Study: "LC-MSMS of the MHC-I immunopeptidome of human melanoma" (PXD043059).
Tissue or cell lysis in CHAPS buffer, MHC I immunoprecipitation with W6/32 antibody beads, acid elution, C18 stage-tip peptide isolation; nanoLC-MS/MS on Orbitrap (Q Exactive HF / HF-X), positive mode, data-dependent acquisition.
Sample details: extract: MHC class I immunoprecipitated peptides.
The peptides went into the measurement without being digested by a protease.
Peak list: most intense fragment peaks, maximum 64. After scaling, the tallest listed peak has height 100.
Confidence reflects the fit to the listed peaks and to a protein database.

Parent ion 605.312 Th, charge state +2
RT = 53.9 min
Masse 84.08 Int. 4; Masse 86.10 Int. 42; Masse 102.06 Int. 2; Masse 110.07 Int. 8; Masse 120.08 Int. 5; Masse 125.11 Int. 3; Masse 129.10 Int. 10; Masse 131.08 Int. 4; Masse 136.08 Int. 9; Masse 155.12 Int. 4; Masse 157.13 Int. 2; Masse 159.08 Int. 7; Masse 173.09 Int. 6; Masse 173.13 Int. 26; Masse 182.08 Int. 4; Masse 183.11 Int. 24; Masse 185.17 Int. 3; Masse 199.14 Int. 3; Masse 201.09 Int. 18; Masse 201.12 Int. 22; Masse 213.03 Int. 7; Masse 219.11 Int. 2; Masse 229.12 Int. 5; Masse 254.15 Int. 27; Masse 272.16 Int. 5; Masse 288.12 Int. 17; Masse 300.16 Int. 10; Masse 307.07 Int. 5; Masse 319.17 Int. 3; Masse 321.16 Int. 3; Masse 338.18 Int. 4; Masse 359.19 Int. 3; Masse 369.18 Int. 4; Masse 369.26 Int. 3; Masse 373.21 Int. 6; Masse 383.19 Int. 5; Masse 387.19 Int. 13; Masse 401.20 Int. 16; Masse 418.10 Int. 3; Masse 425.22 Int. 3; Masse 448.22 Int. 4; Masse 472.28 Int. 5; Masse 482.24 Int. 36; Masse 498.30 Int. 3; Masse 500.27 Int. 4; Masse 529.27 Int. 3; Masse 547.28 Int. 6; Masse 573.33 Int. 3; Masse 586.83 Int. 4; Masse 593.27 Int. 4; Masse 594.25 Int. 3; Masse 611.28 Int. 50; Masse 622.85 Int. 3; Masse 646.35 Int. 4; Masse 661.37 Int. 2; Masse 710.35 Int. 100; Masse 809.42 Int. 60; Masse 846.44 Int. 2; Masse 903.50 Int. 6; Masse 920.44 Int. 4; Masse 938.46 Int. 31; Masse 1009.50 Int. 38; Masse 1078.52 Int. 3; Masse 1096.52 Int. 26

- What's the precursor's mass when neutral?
  1208.609 Da, the result of (m/z minus 1.00728) times 2.

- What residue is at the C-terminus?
  Y (tyrosine).

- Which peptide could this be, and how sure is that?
    LSAEVVEGSRY	99%

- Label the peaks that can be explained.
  {"y1": 182.08, "y2": 338.18, "y3": 425.22, "y4": 482.24, "y5": 611.28, "y6": 710.35, "y7": 809.42, "y8": 938.46, "y9": 1009.50, "y10": 1096.52, "b2": 201.12, "b3": 272.16, "b4": 401.20, "b5": 500.27, "y2-NH3": 321.16, "y5-H2O": 593.27, "y5-NH3": 594.25, "y8-H2O": 920.44, "y10-H2O": 1078.52, "b2-H2O": 183.11, "b3-H2O": 254.15, "b4-H2O": 383.19, "a2": 173.13, "a4": 373.21, "a5": 472.28, "int SA-CO": 131.08, "int SA": 159.08, "int AE-CO": 173.09, "int VV": 199.14, "int AE": 201.09, "int EV": 229.12, "int SAE": 288.12, "int AEV": 300.16, "int SAEV": 387.19, "imm. L/I": 86.10, "imm. E": 102.06, "imm. Y": 136.08}

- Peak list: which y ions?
  y1, y2, y3, y4, y5, y6, y7, y8, y9 and y10.

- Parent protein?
  E3 ubiquitin-protein ligase Praja-2 (PJA2, O43164), residues 183 to 193.